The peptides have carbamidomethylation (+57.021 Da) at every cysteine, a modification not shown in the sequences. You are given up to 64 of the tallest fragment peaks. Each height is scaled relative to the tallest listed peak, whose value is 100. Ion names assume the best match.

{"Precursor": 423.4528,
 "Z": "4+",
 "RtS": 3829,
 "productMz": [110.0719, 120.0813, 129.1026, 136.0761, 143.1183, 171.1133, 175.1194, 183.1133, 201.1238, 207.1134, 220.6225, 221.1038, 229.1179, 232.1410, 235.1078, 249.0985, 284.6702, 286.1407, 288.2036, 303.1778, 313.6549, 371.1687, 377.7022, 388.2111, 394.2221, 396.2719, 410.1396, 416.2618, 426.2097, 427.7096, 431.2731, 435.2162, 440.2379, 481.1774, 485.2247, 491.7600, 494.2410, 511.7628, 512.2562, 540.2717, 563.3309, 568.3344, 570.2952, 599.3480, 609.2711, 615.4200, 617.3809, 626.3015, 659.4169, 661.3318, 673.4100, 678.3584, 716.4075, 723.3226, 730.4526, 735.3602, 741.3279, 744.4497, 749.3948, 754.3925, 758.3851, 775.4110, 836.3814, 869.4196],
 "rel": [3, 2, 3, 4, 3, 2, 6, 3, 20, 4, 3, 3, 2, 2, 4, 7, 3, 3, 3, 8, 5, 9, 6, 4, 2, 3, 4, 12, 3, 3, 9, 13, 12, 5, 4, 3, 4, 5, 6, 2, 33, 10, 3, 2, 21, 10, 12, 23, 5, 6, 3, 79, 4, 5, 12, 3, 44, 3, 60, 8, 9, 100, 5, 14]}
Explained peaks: 175.12 -> y1 +R; 232.14 -> y2 +G; 303.18 -> y3 +A; 440.24 -> y4 +H; 220.62 -> y4^2+; 626.30 -> y6 +GE; 313.65 -> y6^2+; 741.33 -> y7 +D; 371.17 -> y7^2+; 427.71 -> y8^2+ +I; 485.22 -> y9^2+ +D; 494.24 -> b4; 609.27 -> b5 +D; 723.32 -> y7-H2O; 183.11 -> b2-NH3; 286.14 -> IDG internal; 410.14 -> YMD internal; 481.18 -> AYMD internal; 110.07 -> imm. H; 136.08 -> imm. Y
Putative IDs:
  KAYMDIDIDGEHAGR: high, 99%
Mods: none | Molecular formula: C71H111N21O25S | Theoretical neutral mass: 1689.7781 Da | Precursor error: +2.4 ppm | Bond coverage: 10 of 14 | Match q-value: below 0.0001 | Protein's organism: Toxoplasma gondii | Observed mass: 1689.782 Da | Residues the ladder does not order: K1-M4, G10-E11

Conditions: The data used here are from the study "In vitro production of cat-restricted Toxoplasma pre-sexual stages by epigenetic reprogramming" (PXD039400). The study's record names Homo sapiens and Toxoplasma gondii RH. The proteins had been digested by trypsin. Instrument: Q Exactive HF.